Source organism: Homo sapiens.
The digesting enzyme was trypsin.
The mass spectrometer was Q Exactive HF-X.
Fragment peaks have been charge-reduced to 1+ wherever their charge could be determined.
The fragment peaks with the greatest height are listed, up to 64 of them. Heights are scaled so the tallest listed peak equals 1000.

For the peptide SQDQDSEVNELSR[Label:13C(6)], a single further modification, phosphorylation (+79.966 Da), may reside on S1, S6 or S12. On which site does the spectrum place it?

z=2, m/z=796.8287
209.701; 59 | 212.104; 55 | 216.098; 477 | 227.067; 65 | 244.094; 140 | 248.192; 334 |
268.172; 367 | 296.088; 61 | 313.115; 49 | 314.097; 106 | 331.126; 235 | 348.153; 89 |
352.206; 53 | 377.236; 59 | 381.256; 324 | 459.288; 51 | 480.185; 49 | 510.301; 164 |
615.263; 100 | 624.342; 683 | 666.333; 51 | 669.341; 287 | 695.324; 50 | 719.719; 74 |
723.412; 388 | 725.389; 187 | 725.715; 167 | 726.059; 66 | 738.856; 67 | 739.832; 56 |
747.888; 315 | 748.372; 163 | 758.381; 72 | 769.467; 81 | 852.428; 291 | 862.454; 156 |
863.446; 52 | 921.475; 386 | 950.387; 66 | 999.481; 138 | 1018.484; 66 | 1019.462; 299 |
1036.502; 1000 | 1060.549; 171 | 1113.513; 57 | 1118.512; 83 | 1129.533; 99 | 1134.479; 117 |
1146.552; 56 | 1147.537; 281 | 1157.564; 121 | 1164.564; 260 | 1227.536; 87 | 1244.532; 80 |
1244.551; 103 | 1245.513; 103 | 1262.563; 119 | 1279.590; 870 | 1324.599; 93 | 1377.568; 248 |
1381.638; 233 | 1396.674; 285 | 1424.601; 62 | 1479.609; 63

The fragment evidence, b2 at 216.098, y8 at 1019.462 and y11 at 1377.568, agrees with S6 but not with S1. y2 at 268.172, y5 at 624.342 and y6 at 723.412 will fit S6 but will not fit S12. The modification lies on S6, hence SQDQDS[Phospho]EVNELSR[Label:13C(6)].

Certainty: 99%
Identified fragments: 216.10 b2, 244.09 int(QD), 268.17 y2, 313.12 b3-H2O, 314.10 b3-NH3, 331.13 b3, 381.26 y3, 510.30 y4, 624.34 y5, 723.41 y6, 921.48 y8-H3PO4, 1019.46 y8, 1036.50 y9-H3PO4, 1134.48 y9, 1164.56 y10-H3PO4, 1244.53 y10-H2O, 1245.51 y10-NH3, 1279.59 y11-H3PO4, 1377.57 y11